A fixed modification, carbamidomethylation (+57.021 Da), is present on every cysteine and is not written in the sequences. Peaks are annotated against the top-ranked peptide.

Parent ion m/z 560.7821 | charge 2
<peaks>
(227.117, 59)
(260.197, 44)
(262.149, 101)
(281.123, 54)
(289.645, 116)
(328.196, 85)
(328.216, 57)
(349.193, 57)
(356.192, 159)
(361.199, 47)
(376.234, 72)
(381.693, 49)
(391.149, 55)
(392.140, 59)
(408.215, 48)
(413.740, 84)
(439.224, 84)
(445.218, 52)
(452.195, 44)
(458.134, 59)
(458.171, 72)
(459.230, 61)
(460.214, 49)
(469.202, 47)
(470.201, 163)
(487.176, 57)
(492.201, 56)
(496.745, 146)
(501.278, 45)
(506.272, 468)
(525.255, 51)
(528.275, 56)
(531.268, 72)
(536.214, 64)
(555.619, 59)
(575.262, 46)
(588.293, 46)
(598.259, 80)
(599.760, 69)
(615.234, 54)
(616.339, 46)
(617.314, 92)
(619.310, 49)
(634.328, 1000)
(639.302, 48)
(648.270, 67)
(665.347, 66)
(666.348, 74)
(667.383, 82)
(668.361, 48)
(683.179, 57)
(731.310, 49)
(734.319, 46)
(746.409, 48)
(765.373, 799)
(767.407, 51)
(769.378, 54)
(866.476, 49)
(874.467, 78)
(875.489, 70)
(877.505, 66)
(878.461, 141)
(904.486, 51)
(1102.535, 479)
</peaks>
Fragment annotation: 634.328 = y(5) | 765.373 = y(6) | 506.272 = y(4) | 470.201 = b(5)-NH3 | 356.192 = b(4) | 496.745 = y(8)²⁺ | 878.461 = y(7) | 262.149 = y(2) | 617.314 = y(5)-NH3 | 328.196 = a(4) | 598.259 = b(6)-NH3 | 525.255 = y(9)²⁺
Best candidate: AGNLMQMISR
Match probability: 99%
Modified residues: none | Calculated mass: 1119.5529 Da | Mass error: -2.9 ppm | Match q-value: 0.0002 | Measured neutral mass: 1119.550 Da

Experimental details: The sample analysed here came from Caulobacter vibrioides NA1000. The sample: strain: NA1000; medium: PYE. Digestion of the proteins employed trypsin. Spectrometer: timsTOF Pro.